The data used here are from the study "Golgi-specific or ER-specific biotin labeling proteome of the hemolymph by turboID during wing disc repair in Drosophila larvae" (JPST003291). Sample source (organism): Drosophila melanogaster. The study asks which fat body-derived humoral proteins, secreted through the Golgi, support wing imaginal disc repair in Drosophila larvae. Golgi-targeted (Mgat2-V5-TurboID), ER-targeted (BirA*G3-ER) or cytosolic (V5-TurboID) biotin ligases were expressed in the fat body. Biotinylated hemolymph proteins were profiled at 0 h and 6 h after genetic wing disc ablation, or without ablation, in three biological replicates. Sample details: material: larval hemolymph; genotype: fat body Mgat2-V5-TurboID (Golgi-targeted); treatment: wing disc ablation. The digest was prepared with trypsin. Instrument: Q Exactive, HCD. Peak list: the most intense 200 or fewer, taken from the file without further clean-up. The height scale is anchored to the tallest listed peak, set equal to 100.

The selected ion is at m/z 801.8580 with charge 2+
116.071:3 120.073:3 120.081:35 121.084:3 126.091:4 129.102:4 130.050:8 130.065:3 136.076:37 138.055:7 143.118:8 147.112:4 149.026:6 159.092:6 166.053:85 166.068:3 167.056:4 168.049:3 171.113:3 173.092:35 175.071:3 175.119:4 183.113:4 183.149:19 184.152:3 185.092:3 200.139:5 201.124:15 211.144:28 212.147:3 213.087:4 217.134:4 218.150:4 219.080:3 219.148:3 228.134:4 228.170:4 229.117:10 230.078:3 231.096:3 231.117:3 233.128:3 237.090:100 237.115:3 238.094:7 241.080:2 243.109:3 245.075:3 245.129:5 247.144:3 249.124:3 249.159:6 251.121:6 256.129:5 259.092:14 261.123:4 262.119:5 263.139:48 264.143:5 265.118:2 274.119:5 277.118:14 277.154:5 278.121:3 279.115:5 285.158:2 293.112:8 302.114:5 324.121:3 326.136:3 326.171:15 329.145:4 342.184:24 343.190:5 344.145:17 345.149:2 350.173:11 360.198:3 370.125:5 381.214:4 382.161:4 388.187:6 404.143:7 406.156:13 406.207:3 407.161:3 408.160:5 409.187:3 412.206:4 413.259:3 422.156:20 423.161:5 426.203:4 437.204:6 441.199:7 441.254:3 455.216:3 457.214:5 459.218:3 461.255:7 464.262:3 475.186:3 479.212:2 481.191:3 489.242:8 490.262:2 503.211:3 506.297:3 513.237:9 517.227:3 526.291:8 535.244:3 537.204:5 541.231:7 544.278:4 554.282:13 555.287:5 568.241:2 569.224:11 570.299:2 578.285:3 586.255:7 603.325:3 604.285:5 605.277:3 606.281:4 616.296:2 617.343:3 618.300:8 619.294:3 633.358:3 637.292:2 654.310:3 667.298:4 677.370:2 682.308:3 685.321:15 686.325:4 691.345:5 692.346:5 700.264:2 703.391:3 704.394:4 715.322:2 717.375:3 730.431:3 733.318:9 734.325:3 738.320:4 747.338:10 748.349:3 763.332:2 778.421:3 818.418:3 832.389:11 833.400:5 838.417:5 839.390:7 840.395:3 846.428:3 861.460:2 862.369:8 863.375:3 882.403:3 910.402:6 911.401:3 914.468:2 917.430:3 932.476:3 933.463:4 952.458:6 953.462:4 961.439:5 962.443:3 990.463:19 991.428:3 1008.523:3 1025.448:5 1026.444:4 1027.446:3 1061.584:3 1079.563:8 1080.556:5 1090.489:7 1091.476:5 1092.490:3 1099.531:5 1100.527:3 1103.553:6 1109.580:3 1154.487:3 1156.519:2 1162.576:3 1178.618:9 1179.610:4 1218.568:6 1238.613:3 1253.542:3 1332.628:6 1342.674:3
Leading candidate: VEDPLMFEEYIAM[Oxidation]
Chance of being right: 0.99
PTMs: oxidation on M13
Monoisotopic mass: 1601.6993 Da
Matched intensity: 43%
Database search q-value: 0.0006
Protein: Larval serum protein 1 alpha chain (Lsp1alpha, P11995)
Taxon: Drosophila melanogaster
Observed mass: 1601.701 Da
Residues the ladder does not order: V1-E2
Peak labels: immonium F (120.081) | immonium F 13C (121.084) | immonium Y (136.076) | y1 (166.053) | y1 13C (167.056) | y2-CH4SO (173.092) | a2 (201.124) | y2-H2O (219.080) | b2 (229.117) | y2 (237.090) | y2 13C (238.094) | b3-H2O (326.136) | int DPL (326.171) | int PLM (342.184) | int PLM 13C (343.190) | b3 (344.145) | b3 13C (345.149) | y3 (350.173) | int EEY-H2O (404.143) | int MFE (408.160) | int EEY (422.156) | int EEY 13C (423.161) | b4 (441.199) | int EDPL (455.216) | int DPLM (457.214) | y4 (513.237) | a5 (526.291) | int MFEE (537.204) | b5 (554.282) | b5 13C (555.287) | int FEEY (569.224) | y5-CH4SO (578.285) | int PLMFE (618.300) | b6 (685.321) | b6 13C (686.325) | int PLMFEE (747.338) | b7 (832.389) | b7 13C (833.400) | b8 (961.439) | b8 13C (962.443) | b10 (1253.542)